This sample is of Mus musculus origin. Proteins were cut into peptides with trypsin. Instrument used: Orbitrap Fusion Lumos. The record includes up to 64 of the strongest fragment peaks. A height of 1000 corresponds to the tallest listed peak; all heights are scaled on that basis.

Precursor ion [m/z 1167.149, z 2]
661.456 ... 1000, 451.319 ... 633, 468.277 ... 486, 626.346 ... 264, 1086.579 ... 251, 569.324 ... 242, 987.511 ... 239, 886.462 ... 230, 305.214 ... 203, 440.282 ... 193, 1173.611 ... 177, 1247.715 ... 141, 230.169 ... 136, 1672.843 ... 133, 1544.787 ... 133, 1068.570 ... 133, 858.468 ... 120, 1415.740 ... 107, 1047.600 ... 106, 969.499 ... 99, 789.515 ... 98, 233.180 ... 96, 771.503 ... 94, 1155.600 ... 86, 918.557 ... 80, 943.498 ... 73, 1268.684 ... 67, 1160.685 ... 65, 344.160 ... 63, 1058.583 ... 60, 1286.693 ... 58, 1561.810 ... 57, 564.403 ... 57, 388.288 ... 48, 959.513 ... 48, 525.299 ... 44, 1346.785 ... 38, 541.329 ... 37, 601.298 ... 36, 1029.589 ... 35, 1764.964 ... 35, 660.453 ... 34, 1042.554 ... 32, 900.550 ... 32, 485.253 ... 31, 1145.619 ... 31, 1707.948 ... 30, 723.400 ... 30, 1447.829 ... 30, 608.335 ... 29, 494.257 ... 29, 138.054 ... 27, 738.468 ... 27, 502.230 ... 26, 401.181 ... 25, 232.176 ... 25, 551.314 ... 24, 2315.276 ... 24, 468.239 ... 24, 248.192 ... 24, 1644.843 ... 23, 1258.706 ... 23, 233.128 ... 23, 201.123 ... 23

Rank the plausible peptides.
#1 [TMTpro]-YTGPYTVSLEEQPLK[TMTpro] - confident, 99%

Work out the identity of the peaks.
201.123 int TV; 305.214 tag ion; 440.282 a1; 451.319 y1; 468.277 b1; 541.329 a2; 551.314 b2-H2O; 564.403 y2; 569.324 b2; 608.335 b3-H2O; 626.346 b3; 661.456 y3; 723.400 b4; 771.503 y4-H2O; 789.515 y4; 858.468 a5; 886.462 b5; 900.550 y5-H2O; 918.557 y5; 959.513 a6; 969.499 b6-H2O; 987.511 b6; 1029.589 y6-H2O; 1047.600 y6; 1058.583 a7; 1068.570 b7-H2O; 1086.579 b7; 1145.619 a8; 1155.600 b8-H2O; 1160.685 y7; 1173.611 b8; 1247.715 y8; 1258.706 a9; 1268.684 b9-H2O; 1286.693 b9; 1346.785 y9; 1415.740 b10; 1447.829 y10; 1544.787 b11; 1644.843 a12; 1672.843 b12; 1707.948 y12; 1764.964 y13

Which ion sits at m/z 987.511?
m/z 987.511 is labelled b6, which refers to the first 6 residues (YTGPYT), charge 1+.

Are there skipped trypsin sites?
Count: 0.

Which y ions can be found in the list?
y1, y2, y3, y4, y5, y6, y7, y8, y9, y10, y12 and y13.